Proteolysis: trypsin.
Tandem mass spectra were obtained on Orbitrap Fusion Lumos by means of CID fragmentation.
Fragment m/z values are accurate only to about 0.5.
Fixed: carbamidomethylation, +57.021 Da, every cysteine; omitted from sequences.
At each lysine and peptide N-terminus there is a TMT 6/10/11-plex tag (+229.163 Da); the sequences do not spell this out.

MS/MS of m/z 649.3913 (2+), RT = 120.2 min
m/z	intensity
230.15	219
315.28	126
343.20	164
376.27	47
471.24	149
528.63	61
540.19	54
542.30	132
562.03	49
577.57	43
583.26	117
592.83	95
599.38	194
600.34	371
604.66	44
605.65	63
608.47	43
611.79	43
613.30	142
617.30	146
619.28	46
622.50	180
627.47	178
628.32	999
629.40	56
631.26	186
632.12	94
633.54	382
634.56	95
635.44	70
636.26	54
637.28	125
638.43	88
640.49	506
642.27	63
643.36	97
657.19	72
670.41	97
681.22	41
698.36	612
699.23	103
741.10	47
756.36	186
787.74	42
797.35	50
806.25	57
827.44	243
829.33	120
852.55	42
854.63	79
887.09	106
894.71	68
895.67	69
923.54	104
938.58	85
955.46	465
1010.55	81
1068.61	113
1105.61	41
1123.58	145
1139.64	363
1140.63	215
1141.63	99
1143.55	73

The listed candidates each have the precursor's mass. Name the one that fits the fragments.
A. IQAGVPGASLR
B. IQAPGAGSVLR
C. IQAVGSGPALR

Select A (IQAGVPGASLR).

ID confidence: very high, 99%
Assigned peaks: 315.28 is a1 | 343.20 is b1 | 471.24 is b2 | 542.30 is b3 | 583.26 is y6-NH3 | 599.38 is b4 | 600.34 is y6 | 640.49 is p-H2O++ | 670.41 is a5 | 698.36 is b5 | 699.23 is b5 isotope | 756.36 is y8 | 827.44 is y9 | 852.55 is b7 | 923.54 is b8 | 955.46 is y10 | 1010.55 is b9 | 1105.61 is b10-H2O | 1123.58 is b10